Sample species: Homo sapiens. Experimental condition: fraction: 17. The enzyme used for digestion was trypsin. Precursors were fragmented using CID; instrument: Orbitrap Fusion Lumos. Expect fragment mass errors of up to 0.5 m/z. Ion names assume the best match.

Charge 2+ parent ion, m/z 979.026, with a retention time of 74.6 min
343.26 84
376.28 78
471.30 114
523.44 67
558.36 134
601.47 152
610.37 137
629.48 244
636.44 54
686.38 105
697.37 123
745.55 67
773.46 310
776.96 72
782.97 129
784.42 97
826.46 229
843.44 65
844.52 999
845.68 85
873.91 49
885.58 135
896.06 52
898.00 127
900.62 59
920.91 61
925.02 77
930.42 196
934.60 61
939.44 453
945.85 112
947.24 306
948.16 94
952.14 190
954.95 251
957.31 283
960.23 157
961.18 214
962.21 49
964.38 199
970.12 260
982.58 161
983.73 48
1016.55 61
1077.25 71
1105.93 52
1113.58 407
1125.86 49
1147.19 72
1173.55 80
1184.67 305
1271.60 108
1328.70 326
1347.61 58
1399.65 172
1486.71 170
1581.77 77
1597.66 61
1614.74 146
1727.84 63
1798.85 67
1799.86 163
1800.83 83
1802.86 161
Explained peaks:
- y1 +K[+229.1629], 376.28
- y2 +F, 523.44
- y3 +S, 610.37
- y4 +S, 697.37
- y5 +S, 784.42
- y6 +T, 885.58
- y7 +P, 982.58
- y8 +M, 1113.58
- y9 +A, 1184.67
- y10 +S, 1271.60
- y10²⁺, 636.44
- y11 +G, 1328.70
- y12 +A, 1399.65
- y13 +S, 1486.71
- y14 +Q, 1614.74
- b1 +[+229.1629]-L, 343.26
- b2 +Q, 471.30
- b3 +S, 558.36
- b4 +A, 629.48
- b5 +G, 686.38
- b6 +S, 773.46
- b7 +A, 844.52
- b10 +MPT, 1173.55
- b12 +SS, 1347.61
- b14 +SF, 1581.77
- b7-H2O, 826.46
- a4, 601.47
- a6, 745.55
- prec-H2O²⁺, 970.12
- b7 M+1, 845.68
- y7 M+1, 983.73
Match: [+229.1629]-LQSAGSAMPTSSSFK[+229.1629] (confident)
Chemical formula: C79[13C]8H143N19[15N]2O27S
Calculated mass: 1956.0392 Da
Intensity explained: 57%
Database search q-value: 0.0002
Protein: Centrosomal protein of 170 kDa (CEP170, Q5SW79)
Location: 1268-1282
Protein's organism: Homo sapiens
Order taken from the database: none